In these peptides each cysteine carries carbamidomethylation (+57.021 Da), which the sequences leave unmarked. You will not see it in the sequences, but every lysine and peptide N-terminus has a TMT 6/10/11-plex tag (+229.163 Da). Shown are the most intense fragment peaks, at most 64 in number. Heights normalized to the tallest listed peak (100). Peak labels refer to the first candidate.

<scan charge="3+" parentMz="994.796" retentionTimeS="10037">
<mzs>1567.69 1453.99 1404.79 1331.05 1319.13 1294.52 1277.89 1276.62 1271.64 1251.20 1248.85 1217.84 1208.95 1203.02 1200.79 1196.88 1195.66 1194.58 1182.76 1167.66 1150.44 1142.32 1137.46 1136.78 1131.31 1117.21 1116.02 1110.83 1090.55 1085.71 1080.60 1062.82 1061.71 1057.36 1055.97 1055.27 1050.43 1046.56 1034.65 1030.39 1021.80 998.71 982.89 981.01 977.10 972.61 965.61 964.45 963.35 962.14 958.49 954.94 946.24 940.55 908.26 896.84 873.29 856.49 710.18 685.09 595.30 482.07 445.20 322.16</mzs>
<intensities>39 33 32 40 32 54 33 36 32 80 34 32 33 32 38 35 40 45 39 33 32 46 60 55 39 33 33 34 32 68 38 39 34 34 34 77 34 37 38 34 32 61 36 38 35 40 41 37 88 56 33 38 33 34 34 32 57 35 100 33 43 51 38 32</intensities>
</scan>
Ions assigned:
- y2 +FR, 322.16
- y3 +C, 482.07
- y4 +I, 595.30
- y5 +D, 710.18
- y6 +Y, 873.29
- y8 +AL, 1057.36
- y15^2, 977.10
- b7, 1030.39
- b9 +TY, 1294.52
- b11 +CI, 1567.69
- b14^2 +DNE, 963.35
- b15^2 +A, 998.71
- b16^2 +L, 1055.27
- b17^2 +Y, 1137.46
- b18^2 +D, 1194.58
- b19^2 +I, 1251.20
- b20^2 +C, 1331.05
- b21^2 +F, 1404.79
Sequences that fit:
* LVENTDETYCIDNEALYDICFR (confidence 0.99)
Modified residues: only the fixed ones | Molecular formula: C126[13C]4H197N30[15N]O45S2 | Calculated mass: 2981.3626 Da | Intensity explained: 36% | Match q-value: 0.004 | Observed mass: 2981.366 Da | Cleavage: one end was not made by the enzyme | Residues whose order the peaks leave open: L1-E7, T8-Y9, C10-I11, D12-E14

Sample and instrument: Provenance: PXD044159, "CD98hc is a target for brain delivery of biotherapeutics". organism=Homo sapiens. The protease used was trypsin. Fragmentation was carried out by CID, with Orbitrap Fusion as the instrument. Fragments were measured at unit resolution, so match them within 0.5 m/z.